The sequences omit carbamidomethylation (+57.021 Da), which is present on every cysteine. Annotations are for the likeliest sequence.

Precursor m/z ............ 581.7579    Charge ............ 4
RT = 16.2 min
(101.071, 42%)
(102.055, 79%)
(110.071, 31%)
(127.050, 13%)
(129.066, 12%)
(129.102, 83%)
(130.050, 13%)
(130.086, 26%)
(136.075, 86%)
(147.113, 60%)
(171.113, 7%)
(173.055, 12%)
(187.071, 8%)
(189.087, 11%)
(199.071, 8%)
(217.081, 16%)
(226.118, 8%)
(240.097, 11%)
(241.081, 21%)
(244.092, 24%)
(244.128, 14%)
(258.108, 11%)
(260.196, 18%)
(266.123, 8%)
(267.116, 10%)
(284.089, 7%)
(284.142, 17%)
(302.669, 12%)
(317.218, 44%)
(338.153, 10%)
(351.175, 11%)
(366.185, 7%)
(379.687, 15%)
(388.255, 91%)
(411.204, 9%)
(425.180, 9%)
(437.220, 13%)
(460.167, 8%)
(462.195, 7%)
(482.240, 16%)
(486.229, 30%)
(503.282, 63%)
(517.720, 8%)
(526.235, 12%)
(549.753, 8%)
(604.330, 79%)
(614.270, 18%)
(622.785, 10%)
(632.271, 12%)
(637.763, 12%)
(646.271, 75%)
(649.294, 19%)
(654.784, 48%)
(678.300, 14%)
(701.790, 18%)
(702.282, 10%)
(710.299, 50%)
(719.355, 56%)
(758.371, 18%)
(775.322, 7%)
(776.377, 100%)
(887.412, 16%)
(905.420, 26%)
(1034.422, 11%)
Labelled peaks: none made
Call: none found
Precursor neutral mass: 2323.002 Da

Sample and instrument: Sample species: Homo sapiens. Sample conditions: material: recombinant tau 0N4R protein; genotype: wild type tau; treatment: PKA then SAPK4 phosphorylation. Enzyme: trypsin. For these measurements the instrument was Q Exactive.